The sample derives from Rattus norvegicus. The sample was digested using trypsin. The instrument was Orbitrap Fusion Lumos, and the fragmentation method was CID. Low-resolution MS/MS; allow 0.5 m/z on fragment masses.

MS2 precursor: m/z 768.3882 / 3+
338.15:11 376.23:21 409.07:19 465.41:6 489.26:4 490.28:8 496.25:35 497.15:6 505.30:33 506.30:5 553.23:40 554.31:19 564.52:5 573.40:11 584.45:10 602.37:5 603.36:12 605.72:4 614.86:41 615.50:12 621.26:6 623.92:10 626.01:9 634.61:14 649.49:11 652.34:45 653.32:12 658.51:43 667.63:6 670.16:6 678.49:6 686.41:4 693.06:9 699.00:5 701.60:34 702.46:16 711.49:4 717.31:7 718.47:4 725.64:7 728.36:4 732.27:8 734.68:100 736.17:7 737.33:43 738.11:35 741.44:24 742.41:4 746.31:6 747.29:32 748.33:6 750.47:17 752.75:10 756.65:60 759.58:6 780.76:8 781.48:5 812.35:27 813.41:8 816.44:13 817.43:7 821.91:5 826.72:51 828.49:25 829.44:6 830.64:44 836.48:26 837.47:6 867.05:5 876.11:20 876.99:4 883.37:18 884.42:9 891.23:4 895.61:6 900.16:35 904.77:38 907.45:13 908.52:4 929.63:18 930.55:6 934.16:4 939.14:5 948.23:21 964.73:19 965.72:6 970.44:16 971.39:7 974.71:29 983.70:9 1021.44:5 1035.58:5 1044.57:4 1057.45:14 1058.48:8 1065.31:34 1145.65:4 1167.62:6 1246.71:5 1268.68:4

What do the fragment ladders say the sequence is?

Since the precursor at m/z 768.3882 has charge 3+, its neutral mass is 2302.143 Da.

y series, read from the C-terminus, beginning at water plus a proton (19.018):
y2 338.15: +319.13 = a mass that would fit R + Y
y3 409.07: +70.92 = A
y4 496.25: +87.18 = S
y5 553.23: +56.98 = G
y6 652.34: +99.11 = V
y7 812.35: +160.01 = C(+57.02)
y8 883.37: +71.02 = A
y9 970.44: +87.07 = S
y10 1057.45: +87.01 = S
Last y ion to whole peptide (MH+): 1245.70 = residues left unassigned

Here is the b series, read from the N-terminus and starting from a proton (1.007):
b(n) 717.31: +716.30 = residues left unassigned
b(n) 816.44: +99.13 = V
b(n) 929.63: +113.19 = L/I
b(n) 1044.57: +114.94 = D
b(n) 1145.65: +101.08 = T
b(n) 1246.71: +101.06 = T

So far the sequence reads {716.30}VLDTTSSAC(cam)VGSA{319.13}, with masses in place of the unread parts. Leu and Ile weigh the same, so both are written L.

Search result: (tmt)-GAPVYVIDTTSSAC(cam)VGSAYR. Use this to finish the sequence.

Gap 716.30 -> (tmt)-GAPVY (716.406)
Gap 319.13 -> YR (319.164)
Its calculated mass is 2302.147 Da, and the precursor gives 2302.143.

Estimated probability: 99%
Peaks accounted for: y2 = 338.15 | y3 = 409.07 | y4 = 496.25 | y4 13C = 497.15 | y5 = 553.23 | b10-H2O(2+) = 614.86 | b10(2+) = 623.92 | y6 = 652.34 | y6 13C = 653.32 | b11-H2O(2+) = 658.51 | b5 = 717.31 | b5 13C = 718.47 | b13-H2O(2+) = 737.33 | y7 = 812.35 | y7 13C = 813.41 | b6 = 816.44 | b14(2+) = 826.72 | b15(2+) = 876.11 | y8 = 883.37 | y8 13C = 884.42 | b16(2+) = 904.77 | b7 = 929.63 | b7 13C = 930.55 | b17(2+) = 948.23 | y9 = 970.44 | y9 13C = 971.39 | b18-H2O(2+) = 974.71 | b18(2+) = 983.70 | b8 = 1044.57 | y10 = 1057.45 | y10 13C = 1058.48 | b19(2+) = 1065.31 | b9 = 1145.65 | b10 = 1246.71